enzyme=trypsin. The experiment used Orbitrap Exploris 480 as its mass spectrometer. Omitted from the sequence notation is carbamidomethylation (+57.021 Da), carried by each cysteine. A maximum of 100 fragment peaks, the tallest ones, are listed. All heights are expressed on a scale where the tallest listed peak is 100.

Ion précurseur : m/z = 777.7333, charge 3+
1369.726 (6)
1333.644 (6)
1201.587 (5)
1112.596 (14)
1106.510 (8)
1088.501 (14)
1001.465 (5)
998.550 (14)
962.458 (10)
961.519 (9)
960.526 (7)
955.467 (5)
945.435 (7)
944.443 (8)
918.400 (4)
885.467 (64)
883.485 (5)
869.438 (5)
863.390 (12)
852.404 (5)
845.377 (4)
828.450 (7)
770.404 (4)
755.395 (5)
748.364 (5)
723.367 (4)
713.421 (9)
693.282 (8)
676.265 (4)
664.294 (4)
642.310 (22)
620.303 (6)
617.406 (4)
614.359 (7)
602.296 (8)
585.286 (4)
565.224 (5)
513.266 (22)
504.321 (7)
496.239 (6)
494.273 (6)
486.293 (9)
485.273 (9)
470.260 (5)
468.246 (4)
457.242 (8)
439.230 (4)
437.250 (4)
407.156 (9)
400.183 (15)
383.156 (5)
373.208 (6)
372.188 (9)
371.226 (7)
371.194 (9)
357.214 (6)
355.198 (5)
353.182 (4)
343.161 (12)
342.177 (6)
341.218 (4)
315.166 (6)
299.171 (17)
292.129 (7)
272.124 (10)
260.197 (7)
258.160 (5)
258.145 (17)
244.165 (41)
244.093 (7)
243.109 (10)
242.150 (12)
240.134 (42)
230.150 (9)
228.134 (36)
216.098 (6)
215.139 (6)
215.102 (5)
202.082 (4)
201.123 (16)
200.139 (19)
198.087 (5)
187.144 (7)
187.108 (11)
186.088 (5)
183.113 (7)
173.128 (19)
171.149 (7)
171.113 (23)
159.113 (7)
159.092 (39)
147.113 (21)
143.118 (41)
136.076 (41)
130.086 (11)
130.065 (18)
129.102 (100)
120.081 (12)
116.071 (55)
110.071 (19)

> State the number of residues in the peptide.
Residues: 22.

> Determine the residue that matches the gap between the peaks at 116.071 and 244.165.
The gap comes to 128.094. The residue that fits is lysine (K), residue mass 128.095.

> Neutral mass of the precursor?
First m/z − 1.00728, then × 3: 2330.178 Da.

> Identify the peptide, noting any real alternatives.
GLQGTYQDVGSLNIGDVQLEKP [confident, 99%]

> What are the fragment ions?
y1 (116.071) | imm(Y) (136.076) | a2 (143.118) | b2 (171.113) | y3(2+) (187.108) | GSL-H2O internal (240.134) | y2 (244.165) | GSL internal (258.145) | DVG internal (272.124) | b3 (299.171) | SLN internal (315.166) | LNI internal (341.218) | QDV internal (343.161) | QLE-H2O internal (353.182) | y3-H2O (355.198) | y6(2+) (357.214) | QLE internal (371.194) | LEK internal (371.226) | GSLN internal (372.188) | y3 (373.208) | QDVG internal (400.183) | YQD internal (407.156) | b5-H2O (439.230) | b5 (457.242) | VQLE internal (470.260) | y4 (486.293) | b6-H2O (602.296) | b6 (620.303) | y6 (713.421) | b7 (748.364) | y7 (828.450) | b8-H2O (845.377) | b8 (863.390) | y8 (885.467) | b9-H2O (944.443) | b9-NH3 (945.435) | b9 (962.458) | y9 (998.550) | b10-H2O (1001.465) | b11-H2O (1088.501) | b11 (1106.510) | y10 (1112.596) | b12-H2O (1201.587) | b13 (1333.644) | y13 (1369.726)

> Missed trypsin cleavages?
None present.

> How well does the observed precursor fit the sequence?
The mass error is +1.1 ppm, as the calculated m/z is 777.7324.